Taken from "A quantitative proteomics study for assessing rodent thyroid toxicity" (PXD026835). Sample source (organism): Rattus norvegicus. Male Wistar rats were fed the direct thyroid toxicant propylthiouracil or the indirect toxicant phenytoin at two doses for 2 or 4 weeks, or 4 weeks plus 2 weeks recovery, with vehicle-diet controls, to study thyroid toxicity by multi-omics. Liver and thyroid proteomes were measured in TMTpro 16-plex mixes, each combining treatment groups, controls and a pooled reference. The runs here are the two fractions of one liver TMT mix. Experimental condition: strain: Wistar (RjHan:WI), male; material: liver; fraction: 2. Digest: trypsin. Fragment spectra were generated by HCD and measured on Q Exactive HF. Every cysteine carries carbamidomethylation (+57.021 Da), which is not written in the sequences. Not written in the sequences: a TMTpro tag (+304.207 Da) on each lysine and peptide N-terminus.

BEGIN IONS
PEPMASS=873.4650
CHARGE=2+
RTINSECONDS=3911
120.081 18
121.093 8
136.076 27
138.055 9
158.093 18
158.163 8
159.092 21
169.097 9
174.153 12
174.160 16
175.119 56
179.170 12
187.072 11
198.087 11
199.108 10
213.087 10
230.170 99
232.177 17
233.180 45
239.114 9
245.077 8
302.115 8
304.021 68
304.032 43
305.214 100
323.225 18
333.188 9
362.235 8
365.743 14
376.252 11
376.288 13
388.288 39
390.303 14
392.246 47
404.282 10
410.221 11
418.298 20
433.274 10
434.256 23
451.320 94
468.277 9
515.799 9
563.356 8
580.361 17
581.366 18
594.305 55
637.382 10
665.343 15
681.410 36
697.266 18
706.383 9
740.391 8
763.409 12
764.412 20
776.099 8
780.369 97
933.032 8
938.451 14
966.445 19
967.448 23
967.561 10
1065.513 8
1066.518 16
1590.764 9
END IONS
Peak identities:
y1+ +K 451.32
y2+ +E 580.36
y3+ +T 681.41
b1+ +S 392.25
b3+ +SD 594.31
b4+ +A 665.34
b5+ +D 780.37
b6+ +W 966.45
b7+ +V 1065.51
a6+ 938.45
imm W 159.09
tag ion 305.21
b6+ 13C 967.45
Suggested sequence: SSDADWVTEK [confident, 99%]
PTMs: only the fixed ones; Chemical formula: C64[13C]14H122N14[15N]4O26; Calculated monoisotopic mass: 1744.9129 Da; Intensity explained: 38%; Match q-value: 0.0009; Neutral mass: 1744.915 Da; Stretches of unproven order: S2-D3